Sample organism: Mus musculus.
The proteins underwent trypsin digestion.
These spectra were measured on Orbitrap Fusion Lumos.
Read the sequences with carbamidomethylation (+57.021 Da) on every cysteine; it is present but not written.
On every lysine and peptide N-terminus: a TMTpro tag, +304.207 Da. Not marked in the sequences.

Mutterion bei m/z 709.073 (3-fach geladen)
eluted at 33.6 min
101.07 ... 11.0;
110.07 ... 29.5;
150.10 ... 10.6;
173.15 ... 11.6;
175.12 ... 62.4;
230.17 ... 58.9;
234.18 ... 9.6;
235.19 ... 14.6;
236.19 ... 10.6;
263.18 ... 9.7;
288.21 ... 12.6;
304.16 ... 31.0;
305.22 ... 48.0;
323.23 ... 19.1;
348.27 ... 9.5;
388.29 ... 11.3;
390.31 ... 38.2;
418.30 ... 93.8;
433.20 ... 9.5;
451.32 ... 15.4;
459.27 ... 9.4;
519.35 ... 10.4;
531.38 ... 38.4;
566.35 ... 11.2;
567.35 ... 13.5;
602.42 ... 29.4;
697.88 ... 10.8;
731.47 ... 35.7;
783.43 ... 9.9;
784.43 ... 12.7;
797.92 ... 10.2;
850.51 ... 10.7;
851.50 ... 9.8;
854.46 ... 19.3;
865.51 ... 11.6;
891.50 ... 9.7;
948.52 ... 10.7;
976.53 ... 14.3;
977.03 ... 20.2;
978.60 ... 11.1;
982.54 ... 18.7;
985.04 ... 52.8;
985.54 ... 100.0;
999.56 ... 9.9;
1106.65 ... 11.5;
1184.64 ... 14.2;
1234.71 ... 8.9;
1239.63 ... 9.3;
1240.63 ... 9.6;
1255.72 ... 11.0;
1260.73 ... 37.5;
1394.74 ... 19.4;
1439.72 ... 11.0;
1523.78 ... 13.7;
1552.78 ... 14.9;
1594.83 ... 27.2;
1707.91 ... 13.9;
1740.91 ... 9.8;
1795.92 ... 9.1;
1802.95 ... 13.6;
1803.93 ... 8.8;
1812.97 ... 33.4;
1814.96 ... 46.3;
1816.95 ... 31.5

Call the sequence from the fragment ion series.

A precursor at m/z 709.073 with charge 3+ means a neutral mass of 2124.197 Da.

y fragments, read from the C-terminus, starting with one water and one proton (19.018):
y1 175.12: +156.10 = R
y2 304.16: +129.04 = E
y3 433.20: +129.04 = E
y4 865.51: +432.31 = K(+304.21)
y5 978.60: +113.09 = L/I
y6 1106.65: +128.05 = Q
y7 1234.71: +128.06 = Q
y8 1394.74: +160.03 = C(+57.02)
y9 1523.78: +129.04 = E
y10 1594.83: +71.05 = A
y11 1707.91: +113.08 = L/I
Remainder from the last y ion to MH+: 417.29 = L/I with the terminal +304.21

b series, reading in from the N-terminus, initial value a proton (1.007):
b1 418.30: +417.29 = L/I with the terminal +304.21
b2 531.38: +113.08 = L/I
b3 602.42: +71.04 = A
b4 731.47: +129.05 = E
b5 891.50: +160.03 = C(+57.02)

Matched to LIAECQQLKEER, 2124.186 Da calc. Caveat: nothing in these steps tells L from I.

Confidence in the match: confident, 99%
Annotation:
m/z 101.07: immonium Q
m/z 175.12: y1
m/z 304.16: y2
m/z 305.22: cleaved tag
m/z 390.31: a1
m/z 418.30: b1
m/z 433.20: y3
m/z 531.38: b2
m/z 602.42: b3
m/z 697.88: y8^2
m/z 731.47: b4
m/z 797.92: y10^2
m/z 854.46: y11^2
m/z 865.51: y4
m/z 891.50: b5
m/z 978.60: y5
m/z 1106.65: y6
m/z 1234.71: y7
m/z 1394.74: y8
m/z 1523.78: y9
m/z 1594.83: y10
m/z 1707.91: y11